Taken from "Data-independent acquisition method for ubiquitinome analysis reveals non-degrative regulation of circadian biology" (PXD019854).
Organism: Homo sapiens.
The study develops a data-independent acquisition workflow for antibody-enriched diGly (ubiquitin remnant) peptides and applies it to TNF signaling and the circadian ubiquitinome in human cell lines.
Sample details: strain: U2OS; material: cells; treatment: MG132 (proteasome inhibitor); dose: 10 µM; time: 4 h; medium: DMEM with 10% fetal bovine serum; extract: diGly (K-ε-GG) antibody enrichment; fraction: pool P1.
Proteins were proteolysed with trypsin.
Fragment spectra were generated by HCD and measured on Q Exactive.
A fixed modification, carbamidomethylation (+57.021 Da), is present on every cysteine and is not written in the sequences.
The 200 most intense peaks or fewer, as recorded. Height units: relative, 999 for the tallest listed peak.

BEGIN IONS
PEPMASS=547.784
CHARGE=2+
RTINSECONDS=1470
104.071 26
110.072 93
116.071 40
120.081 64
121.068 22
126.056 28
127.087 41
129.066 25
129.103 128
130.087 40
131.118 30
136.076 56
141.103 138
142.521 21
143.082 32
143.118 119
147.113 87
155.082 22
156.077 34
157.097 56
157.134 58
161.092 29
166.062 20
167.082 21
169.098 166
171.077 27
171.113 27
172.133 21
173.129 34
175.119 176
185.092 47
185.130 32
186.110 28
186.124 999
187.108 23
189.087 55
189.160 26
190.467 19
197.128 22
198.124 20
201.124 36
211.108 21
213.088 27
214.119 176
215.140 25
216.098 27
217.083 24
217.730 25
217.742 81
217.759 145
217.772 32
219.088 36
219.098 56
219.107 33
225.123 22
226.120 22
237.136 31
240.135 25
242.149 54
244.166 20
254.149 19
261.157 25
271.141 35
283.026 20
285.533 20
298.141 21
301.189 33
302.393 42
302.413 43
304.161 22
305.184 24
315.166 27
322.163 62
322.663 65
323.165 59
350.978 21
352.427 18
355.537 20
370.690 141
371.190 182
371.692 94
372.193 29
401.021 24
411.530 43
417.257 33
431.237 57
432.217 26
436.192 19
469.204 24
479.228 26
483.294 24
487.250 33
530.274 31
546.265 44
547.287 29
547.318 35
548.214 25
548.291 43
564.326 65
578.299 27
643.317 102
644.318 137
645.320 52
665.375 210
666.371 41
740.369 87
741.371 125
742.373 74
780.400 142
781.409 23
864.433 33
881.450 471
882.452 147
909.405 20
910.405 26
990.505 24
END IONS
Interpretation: NVTDTFK[GG]R 99%
Modified residues: a diglycine remnant of ubiquitin on K7 | Chemical formula: C46H75N15O16 | Calculated monoisotopic mass: 1093.5516 Da | Cleavages seen: 6 of 7 | Observed mass: 1093.553 Da | Stretches of unproven order: N1-V2
Ion assignments: 175.119 y1, 417.257 y2, 564.326 y3, 665.375 y4, 780.400 y5, 881.450 y6, 214.119 b2, 315.166 b3, 298.141 b3-NH3, 186.124 a2, 120.081 imm F, 781.409 y5 M+1, 882.452 y6 M+1